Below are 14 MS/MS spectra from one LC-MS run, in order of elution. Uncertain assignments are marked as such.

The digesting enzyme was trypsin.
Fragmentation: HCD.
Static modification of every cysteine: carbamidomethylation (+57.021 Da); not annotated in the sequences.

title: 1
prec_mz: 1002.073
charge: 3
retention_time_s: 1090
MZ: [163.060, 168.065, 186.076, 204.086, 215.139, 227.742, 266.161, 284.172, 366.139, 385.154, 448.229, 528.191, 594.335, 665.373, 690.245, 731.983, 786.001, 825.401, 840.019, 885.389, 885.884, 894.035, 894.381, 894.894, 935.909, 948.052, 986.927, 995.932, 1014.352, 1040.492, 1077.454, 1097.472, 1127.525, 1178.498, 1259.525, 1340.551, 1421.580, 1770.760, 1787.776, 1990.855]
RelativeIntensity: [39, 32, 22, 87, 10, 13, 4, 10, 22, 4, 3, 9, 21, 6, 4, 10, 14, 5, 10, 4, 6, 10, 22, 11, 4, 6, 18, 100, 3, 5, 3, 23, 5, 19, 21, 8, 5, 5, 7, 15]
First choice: EICSGN(HexNAc2Hex5)SSQCAPNVHK
Assignment confidence: very likely
Fragment annotation: 995.932 (Y1++); 204.086 (oxonium HexNAc); 168.065 (oxonium HexNAc-2H2O); 1097.472 (Y2++); 186.076 (oxonium HexNAc-H2O); 366.139 (oxonium HexHexNAc); 594.335 (y5+); 1259.525 (Y4++); 1178.498 (Y3++); 1990.855 (Y1+); 786.001 (Y3+++); 894.035 (Y5+++); 840.019 (Y4+++); 731.983 (Y2+++); 284.172 (y2+); 215.139 (a2+); 528.191 (oxonium Hex2HexNAc); 1340.551 (Y5++); 1787.776 (Y0+); 665.373 (y6+); 825.401 (y7+); 1040.492 (y9+); 1127.525 (y10+); 266.161 (y2-H2O+); 385.154 (b3-H2O+); 448.229 (internal-PNVH)

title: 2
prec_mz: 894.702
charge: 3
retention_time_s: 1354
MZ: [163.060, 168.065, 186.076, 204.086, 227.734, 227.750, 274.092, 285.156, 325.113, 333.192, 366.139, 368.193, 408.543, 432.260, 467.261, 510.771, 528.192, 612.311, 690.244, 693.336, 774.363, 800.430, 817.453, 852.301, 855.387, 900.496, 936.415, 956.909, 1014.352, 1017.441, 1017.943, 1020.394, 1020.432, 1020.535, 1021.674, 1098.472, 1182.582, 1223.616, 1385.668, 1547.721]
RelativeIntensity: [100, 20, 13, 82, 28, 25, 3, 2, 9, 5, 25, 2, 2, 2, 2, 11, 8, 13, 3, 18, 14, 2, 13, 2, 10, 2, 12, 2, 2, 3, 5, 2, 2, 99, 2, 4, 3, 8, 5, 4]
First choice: VN(HexNAc2Hex9)ATVWK
Assignment confidence: very likely
Fragment annotation: 1020.535 (Y1+); 204.086 (oxonium HexNAc); 366.139 (oxonium HexHexNAc); 168.065 (oxonium HexNAc-2H2O); 693.336 (Y3++); 774.363 (Y4++); 186.076 (oxonium HexNAc-H2O); 612.311 (Y2++); 817.453 (Y0+); 510.771 (Y1++); 855.387 (Y5++); 528.192 (oxonium Hex2HexNAc); 1223.616 (Y2+); 1385.668 (Y3+); 333.192 (y2+); 1547.721 (Y4+); 408.543 (Y2+++); 285.156 (b3+); 368.193 (b4-H2O+); 467.261 (b5-H2O+); 432.260 (y3+)

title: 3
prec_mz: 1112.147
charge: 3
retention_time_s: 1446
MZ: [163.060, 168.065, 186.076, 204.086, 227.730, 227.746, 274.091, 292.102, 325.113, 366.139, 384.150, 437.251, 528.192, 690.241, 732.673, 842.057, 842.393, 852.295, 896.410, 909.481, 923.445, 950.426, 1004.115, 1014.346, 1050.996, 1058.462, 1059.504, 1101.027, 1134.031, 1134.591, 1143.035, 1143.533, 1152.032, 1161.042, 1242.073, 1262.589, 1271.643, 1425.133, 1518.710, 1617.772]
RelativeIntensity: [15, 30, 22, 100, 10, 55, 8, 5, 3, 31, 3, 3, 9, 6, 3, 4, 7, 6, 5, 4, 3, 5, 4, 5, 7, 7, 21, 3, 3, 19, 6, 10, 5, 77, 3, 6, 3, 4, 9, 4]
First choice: NGTEVVSCHPQGSTAGVVYR, glycosylated (about 1216 Da of glycan, composition uncertain)
Assignment confidence: very likely
Fragment annotation: 204.086 (oxonium HexNAc); 1161.042 (Y1++); 366.139 (oxonium HexHexNAc); 168.065 (oxonium HexNAc-2H2O); 186.076 (oxonium HexNAc-H2O); 1059.504 (Y0++); 1134.591 (y11+); 528.192 (oxonium Hex2HexNAc); 1518.710 (y14+); 842.393 (Y2+++ isotope); 1262.589 (Y2++); 842.057 (Y2+++); 1004.115 (Y5+++); 909.481 (y9+); 1617.772 (y15+); 384.150 (b4-H2O+); 1271.643 (y12+); 437.251 (y3+); 923.445 (y17++)

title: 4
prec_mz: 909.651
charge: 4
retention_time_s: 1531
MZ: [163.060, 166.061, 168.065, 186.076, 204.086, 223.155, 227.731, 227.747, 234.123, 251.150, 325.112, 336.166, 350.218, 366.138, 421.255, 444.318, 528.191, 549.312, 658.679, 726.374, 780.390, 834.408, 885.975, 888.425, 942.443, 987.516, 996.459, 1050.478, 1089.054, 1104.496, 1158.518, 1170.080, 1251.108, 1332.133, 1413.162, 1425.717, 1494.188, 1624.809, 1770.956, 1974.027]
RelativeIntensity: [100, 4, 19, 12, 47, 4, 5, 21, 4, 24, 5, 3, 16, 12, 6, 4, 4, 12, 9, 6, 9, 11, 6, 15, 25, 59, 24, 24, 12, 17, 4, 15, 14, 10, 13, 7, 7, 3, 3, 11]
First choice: LHVAQPEN(HexNAc2Hex9)DSHVALLK
Assignment confidence: very likely
Fragment annotation: 987.516 (Y1++); 204.086 (oxonium HexNAc); 251.150 (b2+); 168.065 (oxonium HexNAc-2H2O); 350.218 (b3+); 1170.080 (Y3++); 888.425 (Y5+++); 1251.108 (Y4++); 186.076 (oxonium HexNAc-H2O); 366.138 (oxonium HexHexNAc); 549.312 (b5+); 1089.054 (Y2++); 1974.027 (Y1+); 834.408 (Y4+++); 1332.133 (Y5++); 780.390 (Y3+++); 658.679 (Y1+++); 885.975 (Y0++); 726.374 (Y2+++); 421.255 (b4+); 444.318 (y4+); 528.191 (oxonium Hex2HexNAc); 223.155 (a2+); 1770.956 (Y0+)

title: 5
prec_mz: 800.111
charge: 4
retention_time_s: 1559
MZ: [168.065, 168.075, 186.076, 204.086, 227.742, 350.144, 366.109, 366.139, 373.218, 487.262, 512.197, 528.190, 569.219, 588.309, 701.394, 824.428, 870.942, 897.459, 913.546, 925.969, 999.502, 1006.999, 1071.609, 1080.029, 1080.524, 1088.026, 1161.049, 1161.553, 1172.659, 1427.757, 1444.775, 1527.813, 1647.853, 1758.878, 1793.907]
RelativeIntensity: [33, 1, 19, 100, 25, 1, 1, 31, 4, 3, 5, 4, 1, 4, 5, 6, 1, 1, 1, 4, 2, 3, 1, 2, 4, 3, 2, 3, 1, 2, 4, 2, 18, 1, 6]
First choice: ANSTGTLVITNPTR plus an N-glycan near 1753 Da; its composition is open
Assignment confidence: very likely
Fragment annotation: 204.086 (oxonium HexNAc); 168.065 (oxonium HexNAc-2H2O); 366.139 (oxonium HexHexNAc); 186.076 (oxonium HexNAc-H2O); 1647.853 (Y1+); 1793.907 (Y1+Fuc+); 824.428 (Y1++); 701.394 (y6+); 512.197 (oxonium HexHexNAcFuc); 1444.775 (Y0+); 588.309 (y5+); 925.969 (Y2++); 373.218 (y3+); 528.190 (oxonium Hex2HexNAc); 1088.026 (Y4++); 487.262 (y4+); 1006.999 (Y3++); 897.459 (Y1+Fuc++); 1172.659 (y11+); 913.546 (y8+); 168.075 (b2-H2O+); 1071.609 (y10+)

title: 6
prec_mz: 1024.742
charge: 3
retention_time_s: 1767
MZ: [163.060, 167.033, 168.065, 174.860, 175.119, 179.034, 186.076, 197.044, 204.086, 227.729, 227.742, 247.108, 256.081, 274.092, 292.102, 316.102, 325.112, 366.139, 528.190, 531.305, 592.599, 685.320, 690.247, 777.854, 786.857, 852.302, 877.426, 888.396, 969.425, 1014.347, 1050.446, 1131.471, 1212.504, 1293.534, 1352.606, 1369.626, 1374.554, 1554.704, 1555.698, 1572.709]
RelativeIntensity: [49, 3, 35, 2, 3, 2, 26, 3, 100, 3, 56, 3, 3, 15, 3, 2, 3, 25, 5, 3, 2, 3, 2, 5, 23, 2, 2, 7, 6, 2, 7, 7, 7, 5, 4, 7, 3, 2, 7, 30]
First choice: QYNSTNMGLWR carrying about 1703 Da of N-glycan of unsettled composition
Assignment confidence: very likely
Fragment annotation: 204.086 (oxonium HexNAc); 168.065 (oxonium HexNAc-2H2O); 1572.709 (Y1+); 186.076 (oxonium HexNAc-H2O); 366.139 (oxonium HexHexNAc); 786.857 (Y1++); 1050.446 (Y4++); 1131.471 (Y5++); 888.396 (Y2++); 1369.626 (Y0+); 969.425 (Y3++); 528.190 (oxonium Hex2HexNAc); 175.119 (y1+); 685.320 (Y0++); 531.305 (y4+); 877.426 (y7+); 592.599 (Y2+++)

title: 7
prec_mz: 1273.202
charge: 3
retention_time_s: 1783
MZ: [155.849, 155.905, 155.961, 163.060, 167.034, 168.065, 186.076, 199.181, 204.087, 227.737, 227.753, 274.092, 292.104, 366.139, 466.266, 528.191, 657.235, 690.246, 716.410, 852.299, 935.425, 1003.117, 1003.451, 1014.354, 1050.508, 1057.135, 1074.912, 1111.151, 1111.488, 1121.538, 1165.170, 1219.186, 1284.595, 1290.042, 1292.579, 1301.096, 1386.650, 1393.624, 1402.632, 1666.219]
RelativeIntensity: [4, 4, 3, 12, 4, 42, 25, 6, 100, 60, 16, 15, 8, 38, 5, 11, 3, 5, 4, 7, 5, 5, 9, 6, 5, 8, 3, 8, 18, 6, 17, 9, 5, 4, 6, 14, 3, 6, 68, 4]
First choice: ILDQACGTDNQTYASSCHLFATK plus an N-glycan near 1216 Da; its composition is open
Assignment confidence: very likely
Fragment annotation: 204.087 (oxonium HexNAc); 1402.632 (Y1++); 168.065 (oxonium HexNAc-2H2O); 366.139 (oxonium HexHexNAc); 186.076 (oxonium HexNAc-H2O); 1111.488 (Y4+++ isotope); 1165.170 (Y5+++); 1301.096 (Y0++); 528.191 (oxonium Hex2HexNAc); 1003.451 (Y2+++ isotope); 1057.135 (Y3+++); 1111.151 (Y4+++); 1121.538 (y10+); 199.181 (a2+); 466.266 (y4+); 1050.508 (y9+); 935.425 (Y1+++); 1284.595 (y11+); 1003.117 (Y2+++); 716.410 (y6+); 1666.219 (Y4++)

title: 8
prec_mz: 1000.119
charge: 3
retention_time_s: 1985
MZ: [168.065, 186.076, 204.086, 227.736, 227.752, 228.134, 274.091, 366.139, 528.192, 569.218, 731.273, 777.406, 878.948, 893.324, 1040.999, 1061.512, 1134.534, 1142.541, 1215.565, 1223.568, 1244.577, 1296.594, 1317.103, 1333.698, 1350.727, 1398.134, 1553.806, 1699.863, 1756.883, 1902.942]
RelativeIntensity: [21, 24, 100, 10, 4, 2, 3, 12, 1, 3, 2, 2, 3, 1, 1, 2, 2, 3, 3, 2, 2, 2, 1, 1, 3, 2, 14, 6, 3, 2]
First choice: no reliable match

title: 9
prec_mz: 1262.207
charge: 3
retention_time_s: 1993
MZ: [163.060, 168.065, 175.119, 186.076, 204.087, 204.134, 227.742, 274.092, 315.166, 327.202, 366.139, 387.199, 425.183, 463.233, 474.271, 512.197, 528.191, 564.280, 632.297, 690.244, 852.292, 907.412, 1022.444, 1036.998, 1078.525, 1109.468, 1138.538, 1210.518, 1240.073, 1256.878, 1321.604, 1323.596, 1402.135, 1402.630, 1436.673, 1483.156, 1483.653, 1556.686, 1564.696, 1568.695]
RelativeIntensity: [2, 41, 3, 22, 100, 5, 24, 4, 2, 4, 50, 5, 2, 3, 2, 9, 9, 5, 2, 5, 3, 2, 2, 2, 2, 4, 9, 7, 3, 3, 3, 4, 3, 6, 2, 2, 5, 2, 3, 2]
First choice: VINFYAGANQSMNVTCVGK, glycosylated (about 1712 Da of glycan, composition uncertain)
Assignment confidence: very likely
Fragment annotation: 204.087 (oxonium HexNAc); 366.139 (oxonium HexHexNAc); 168.065 (oxonium HexNAc-2H2O); 186.076 (oxonium HexNAc-H2O); 1138.538 (Y1++); 528.191 (oxonium Hex2HexNAc); 512.197 (oxonium HexHexNAcFuc); 1402.630 (Y4++ isotope); 564.280 (y5+); 1483.653 (Y5++ isotope); 204.134 (y2+); 327.202 (b3+); 1402.135 (Y4++); 463.233 (y4+); 1240.073 (Y2++); 1436.673 (y14+); 1483.156 (Y5++); 425.183 (internal-NFY); 1036.998 (Y0++); 315.166 (internal-NVT); 474.271 (b4+); 1078.525 (b10+)

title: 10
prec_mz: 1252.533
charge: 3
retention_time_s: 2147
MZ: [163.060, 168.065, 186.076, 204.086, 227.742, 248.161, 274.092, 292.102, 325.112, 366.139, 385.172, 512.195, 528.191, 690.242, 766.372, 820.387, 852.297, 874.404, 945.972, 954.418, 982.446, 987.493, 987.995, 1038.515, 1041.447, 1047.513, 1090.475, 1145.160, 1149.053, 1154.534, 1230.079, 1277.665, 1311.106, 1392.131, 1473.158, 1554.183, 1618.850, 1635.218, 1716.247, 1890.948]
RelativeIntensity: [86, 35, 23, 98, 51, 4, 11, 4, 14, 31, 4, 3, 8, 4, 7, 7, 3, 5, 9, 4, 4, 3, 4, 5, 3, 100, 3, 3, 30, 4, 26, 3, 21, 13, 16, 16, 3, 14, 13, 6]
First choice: VDCTPLMHSLVYNLTK, glycosylated (about 1865 Da of glycan, composition uncertain)
Assignment confidence: very likely
Fragment annotation: 1047.513 (Y1++); 204.086 (oxonium HexNAc); 168.065 (oxonium HexNAc-2H2O); 366.139 (oxonium HexHexNAc); 1149.053 (Y2++); 1230.079 (Y3++); 186.076 (oxonium HexNAc-H2O); 1311.106 (Y4++); 1392.131 (Y5++); 945.972 (Y0++); 528.191 (oxonium Hex2HexNAc); 766.372 (Y2+++); 820.387 (Y3+++); 1890.948 (Y0+); 874.404 (Y4+++); 954.418 (b8+); 1154.534 (b10+); 248.161 (y2+); 1041.447 (b9+)

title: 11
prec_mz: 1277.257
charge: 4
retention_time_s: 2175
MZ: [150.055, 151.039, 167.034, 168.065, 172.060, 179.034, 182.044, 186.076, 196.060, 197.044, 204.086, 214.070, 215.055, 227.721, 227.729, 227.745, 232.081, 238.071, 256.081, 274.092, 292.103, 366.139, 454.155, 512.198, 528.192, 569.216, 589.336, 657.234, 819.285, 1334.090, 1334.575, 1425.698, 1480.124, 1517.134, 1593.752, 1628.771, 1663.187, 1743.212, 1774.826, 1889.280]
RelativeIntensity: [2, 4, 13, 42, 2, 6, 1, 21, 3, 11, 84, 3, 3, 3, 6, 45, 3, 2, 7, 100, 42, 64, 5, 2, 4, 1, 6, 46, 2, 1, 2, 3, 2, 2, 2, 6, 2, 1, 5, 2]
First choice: unknown

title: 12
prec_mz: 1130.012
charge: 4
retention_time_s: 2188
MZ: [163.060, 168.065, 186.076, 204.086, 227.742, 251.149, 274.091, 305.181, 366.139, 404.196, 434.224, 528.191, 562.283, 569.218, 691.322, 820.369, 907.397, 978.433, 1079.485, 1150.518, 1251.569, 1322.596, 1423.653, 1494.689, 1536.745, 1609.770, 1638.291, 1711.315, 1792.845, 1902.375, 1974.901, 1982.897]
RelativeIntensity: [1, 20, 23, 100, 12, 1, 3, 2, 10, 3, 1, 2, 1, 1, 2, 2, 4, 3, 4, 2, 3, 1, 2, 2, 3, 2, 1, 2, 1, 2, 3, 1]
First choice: LHPN(HexNAc5Hex3Fuc1)VTLDGESLVATATATASEEQEGTK
Assignment confidence: very likely
Fragment annotation: 204.086 (oxonium HexNAc); 186.076 (oxonium HexNAc-H2O); 168.065 (oxonium HexNAc-2H2O); 366.139 (oxonium HexHexNAc); 1079.485 (y10+); 907.397 (y8+); 1251.569 (y12+); 1536.745 (Y1++); 978.433 (y9+); 691.322 (y6+); 1150.518 (y11+); 305.181 (y3+); 1609.770 (Y1+Fuc++); 1494.689 (y15+); 820.369 (y7+); 1423.653 (y14+); 528.191 (oxonium Hex2HexNAc); 1711.315 (Y2+Fuc++); 251.149 (b2+); 434.224 (y4+); 1638.291 (Y2++); 562.283 (y5+); 1322.596 (y13+)

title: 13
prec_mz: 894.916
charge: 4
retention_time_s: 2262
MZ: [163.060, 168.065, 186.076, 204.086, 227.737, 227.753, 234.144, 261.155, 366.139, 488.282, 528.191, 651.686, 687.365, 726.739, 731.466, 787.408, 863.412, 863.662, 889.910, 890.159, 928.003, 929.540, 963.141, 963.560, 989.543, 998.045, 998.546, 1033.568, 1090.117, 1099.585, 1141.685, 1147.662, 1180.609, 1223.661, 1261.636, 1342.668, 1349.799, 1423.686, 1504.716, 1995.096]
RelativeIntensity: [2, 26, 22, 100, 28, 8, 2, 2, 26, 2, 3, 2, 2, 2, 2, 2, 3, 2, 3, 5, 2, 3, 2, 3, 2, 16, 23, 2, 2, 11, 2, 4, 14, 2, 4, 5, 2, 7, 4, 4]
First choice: IN(HexNAc4Hex6)NTHALVSLLQNLNK
Assignment confidence: very likely
Fragment annotation: 204.086 (oxonium HexNAc); 366.139 (oxonium HexHexNAc); 168.065 (oxonium HexNAc-2H2O); 998.546 (Y1++ isotope); 186.076 (oxonium HexNAc-H2O); 998.045 (Y1++); 1180.609 (Y3++); 1099.585 (Y2++); 1342.668 (Y5++); 1995.096 (Y1+); 1261.636 (Y4++); 528.191 (oxonium Hex2HexNAc); 929.540 (y8+); 488.282 (y4+); 1141.685 (y10+); 261.155 (y2+); 1349.799 (y12+); 787.408 (Y3+++)

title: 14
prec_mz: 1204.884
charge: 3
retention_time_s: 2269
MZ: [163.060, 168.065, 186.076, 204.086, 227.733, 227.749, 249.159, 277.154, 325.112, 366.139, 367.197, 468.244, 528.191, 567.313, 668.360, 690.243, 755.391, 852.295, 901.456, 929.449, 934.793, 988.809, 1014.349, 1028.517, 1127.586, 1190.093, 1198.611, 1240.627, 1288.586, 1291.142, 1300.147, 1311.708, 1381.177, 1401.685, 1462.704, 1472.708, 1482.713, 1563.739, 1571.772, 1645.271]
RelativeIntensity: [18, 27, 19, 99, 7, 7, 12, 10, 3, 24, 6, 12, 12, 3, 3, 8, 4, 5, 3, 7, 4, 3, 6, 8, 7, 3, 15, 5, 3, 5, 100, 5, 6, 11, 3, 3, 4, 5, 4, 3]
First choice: YIITWDHVVALSN(HexNAc2Hex5)ESTVTGYK
Assignment confidence: very likely
Fragment annotation: 1300.147 (Y1++); 204.086 (oxonium HexNAc); 168.065 (oxonium HexNAc-2H2O); 366.139 (oxonium HexHexNAc); 186.076 (oxonium HexNAc-H2O); 528.191 (oxonium Hex2HexNAc); 249.159 (a2+); 468.244 (y4+); 1401.685 (Y2++); 277.154 (b2+); 1028.517 (b8+); 929.449 (b7+); 1127.586 (b9+); 367.197 (y3+); 1563.739 (Y4++); 1311.708 (b11+); 1482.713 (Y3++); 755.391 (y7+); 934.793 (Y2+++); 567.313 (y5+); 988.809 (Y3+++); 901.456 (a7+); 668.360 (y6+)